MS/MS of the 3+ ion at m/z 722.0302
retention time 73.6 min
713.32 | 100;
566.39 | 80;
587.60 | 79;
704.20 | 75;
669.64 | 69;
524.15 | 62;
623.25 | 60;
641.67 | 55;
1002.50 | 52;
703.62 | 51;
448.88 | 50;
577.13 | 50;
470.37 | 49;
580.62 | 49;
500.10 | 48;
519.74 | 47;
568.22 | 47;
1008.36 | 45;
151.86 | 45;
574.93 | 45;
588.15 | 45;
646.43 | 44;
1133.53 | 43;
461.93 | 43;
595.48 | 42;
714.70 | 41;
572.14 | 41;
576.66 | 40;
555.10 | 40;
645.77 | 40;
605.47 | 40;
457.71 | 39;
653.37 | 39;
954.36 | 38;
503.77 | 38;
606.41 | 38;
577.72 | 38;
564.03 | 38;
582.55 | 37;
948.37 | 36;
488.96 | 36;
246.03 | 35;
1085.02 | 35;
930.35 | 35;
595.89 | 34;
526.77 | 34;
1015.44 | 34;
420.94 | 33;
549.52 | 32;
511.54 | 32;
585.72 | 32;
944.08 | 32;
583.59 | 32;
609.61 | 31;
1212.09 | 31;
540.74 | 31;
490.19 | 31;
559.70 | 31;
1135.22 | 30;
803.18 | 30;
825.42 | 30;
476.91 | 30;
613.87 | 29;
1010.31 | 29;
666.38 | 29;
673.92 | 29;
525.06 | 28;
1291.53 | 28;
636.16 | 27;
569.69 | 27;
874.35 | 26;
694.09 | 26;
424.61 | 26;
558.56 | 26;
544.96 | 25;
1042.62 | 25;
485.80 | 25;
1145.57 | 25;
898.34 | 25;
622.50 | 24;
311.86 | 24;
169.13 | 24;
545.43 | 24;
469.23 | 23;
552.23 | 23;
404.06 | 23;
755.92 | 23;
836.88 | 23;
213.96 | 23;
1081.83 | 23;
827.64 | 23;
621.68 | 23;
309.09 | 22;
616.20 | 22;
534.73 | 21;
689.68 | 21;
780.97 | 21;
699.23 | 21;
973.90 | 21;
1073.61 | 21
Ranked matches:
#1 TQAVRAEAAYTQASQGLGDAR (90%)
Formula: C89H146N30O33; Precursor error: +0.9 ppm; Share of listed intensity explained: 10%; Bonds covered: 8 of 20; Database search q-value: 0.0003; From protein: Chromosome partition protein Smc (smc, Q0KA09); Location: 685-705; Organism: Cupriavidus necator
Matched peaks:
* 246.03 = y2
* 552.23 = y11²⁺
* 588.15 = y6
* 645.77 = b12²⁺ or y19³⁺
* 669.64 = y13²⁺
* 803.18 = y8
* 874.35 = y9
* 898.34 = b9
* 1002.50 = y10

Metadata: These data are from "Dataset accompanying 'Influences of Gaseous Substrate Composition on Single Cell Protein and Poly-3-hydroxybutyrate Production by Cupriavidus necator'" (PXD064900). In terms of species, the sample is from Cupriavidus necator H16. Cupriavidus necator was grown in bioreactors on different H2:CO2 gas ratios (1:1, 3:1, 8:1) to study single cell protein and PHB production. Cell pellets were sampled on days 0, 1 and 7 for label-free proteomics to compare protein expression across gas ratios and time. Cell lysis and trypsin digestion by pressure cycling; nanoLC 240 min on Ultimate 3000 with Orbitrap Fusion Lumos, data-dependent OT-IT acquisition; label-free quantification in Proteome Discoverer. Sample details: strain: H16 (ATCC 17699); material: cell pellet; medium: defined minimal medium DSM 55 modified. Digested with trypsin. The mass spectrometer was Orbitrap Fusion Lumos. Low-resolution MS/MS; allow 0.5 m/z on fragment masses.